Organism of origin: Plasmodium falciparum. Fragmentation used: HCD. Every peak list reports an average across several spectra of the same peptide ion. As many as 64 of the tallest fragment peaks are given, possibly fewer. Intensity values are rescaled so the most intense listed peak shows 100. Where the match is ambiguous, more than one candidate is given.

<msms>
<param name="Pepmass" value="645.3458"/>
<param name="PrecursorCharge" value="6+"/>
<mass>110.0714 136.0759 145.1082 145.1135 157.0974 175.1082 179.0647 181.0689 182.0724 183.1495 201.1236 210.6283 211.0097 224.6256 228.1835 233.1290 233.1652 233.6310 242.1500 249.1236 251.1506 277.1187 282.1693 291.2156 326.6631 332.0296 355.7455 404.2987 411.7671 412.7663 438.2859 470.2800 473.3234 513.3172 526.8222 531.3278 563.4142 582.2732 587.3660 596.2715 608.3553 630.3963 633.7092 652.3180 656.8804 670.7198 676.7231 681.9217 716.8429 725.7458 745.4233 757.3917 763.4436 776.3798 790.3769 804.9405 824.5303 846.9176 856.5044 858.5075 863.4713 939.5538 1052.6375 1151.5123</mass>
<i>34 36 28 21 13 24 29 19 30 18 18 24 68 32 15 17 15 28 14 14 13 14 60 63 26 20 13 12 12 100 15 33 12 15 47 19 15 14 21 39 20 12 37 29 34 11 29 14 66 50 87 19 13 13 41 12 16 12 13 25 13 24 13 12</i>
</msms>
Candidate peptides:
  (+144.10)-HPSADLC(+57.02)EHLQFLFESLK(+144.10)NPYLDNFK(+144.10)K(+144.10), 99%
Modified residues: an iTRAQ 4-plex tag on the N-terminus, carbamidomethylation on C7, an iTRAQ 4-plex tag on K18, an iTRAQ 4-plex tag on K26 and an iTRAQ 4-plex tag on K27
Calculated mass: 3866.0313 Da
Matched intensity: 62%
Fragment ions: 110.0714 imm(H), 136.0759 imm(Y), 145.1082 intact tag, 201.1236 SL internal, 224.6256 b3-H2O 2+, 233.6310 b3 2+, 242.1500 LQ internal, 249.1236 FE-CO internal, 251.1506 HL internal, 277.1187 FE internal, 282.1693 b1, 291.2156 y1, 326.6631 b5 2+, 355.7455 y3 2+, 412.7663 y4 2+, 470.2800 y5 2+, 473.3234 SLK(+144.10) internal, 526.8222 y6 2+, 563.4142 y2, 587.3660 SLK(+144.10)N internal, 596.2715 b9 2+, 608.3553 y7 2+, 633.7092 y12 3+, 652.3180 b5, 656.8804 y8 2+, 676.7231 y13 3+, 716.8429 b11 2+, 725.7458 y14 3+, 763.4436 y15 3+, 790.3769 b12 2+, 824.5303 y4, 846.9176 b13 2+, 939.5538 y5, 1052.6375 y6